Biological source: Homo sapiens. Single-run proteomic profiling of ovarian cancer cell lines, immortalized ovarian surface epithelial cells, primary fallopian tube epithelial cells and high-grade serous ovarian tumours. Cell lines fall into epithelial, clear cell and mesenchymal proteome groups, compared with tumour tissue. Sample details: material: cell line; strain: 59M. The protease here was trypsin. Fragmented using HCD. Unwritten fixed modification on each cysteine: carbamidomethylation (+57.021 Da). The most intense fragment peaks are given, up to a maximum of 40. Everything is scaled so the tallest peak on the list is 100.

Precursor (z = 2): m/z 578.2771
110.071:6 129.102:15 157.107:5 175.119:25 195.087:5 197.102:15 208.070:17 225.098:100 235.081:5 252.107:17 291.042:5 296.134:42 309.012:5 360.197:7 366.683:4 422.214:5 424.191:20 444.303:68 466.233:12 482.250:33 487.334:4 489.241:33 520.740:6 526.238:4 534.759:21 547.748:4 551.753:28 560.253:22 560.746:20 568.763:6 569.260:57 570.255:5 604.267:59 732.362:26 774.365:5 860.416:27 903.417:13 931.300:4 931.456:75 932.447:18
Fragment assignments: 110.071 = immonium H, 157.107 = y1-H2O, 175.119 = y1, 197.102 = a2, 225.098 = b2, 296.134 = b3, 360.197 = y3, 366.683 = y6++, 424.191 = b4, 466.233 = y8++, 489.241 = y4, 534.759 = y9++, 604.267 = y5, 732.362 = y6, 860.416 = y7, 931.456 = y8
Peptide call: SHAQKN[Deamidated]ENAR
Match confidence: very strong
Modified residues: deamidation on N6
Formula: C45H74N18O18
Calculated monoisotopic mass: 1154.5428 Da
Precursor mass error: -2.8 ppm
Bond coverage: 8 of 9
From protein: Myosin-9 (MYH9, P35579)
Location: 1771-1780
Measured neutral mass: 1154.540 Da
Order not fixed by the main ion series: N8-A9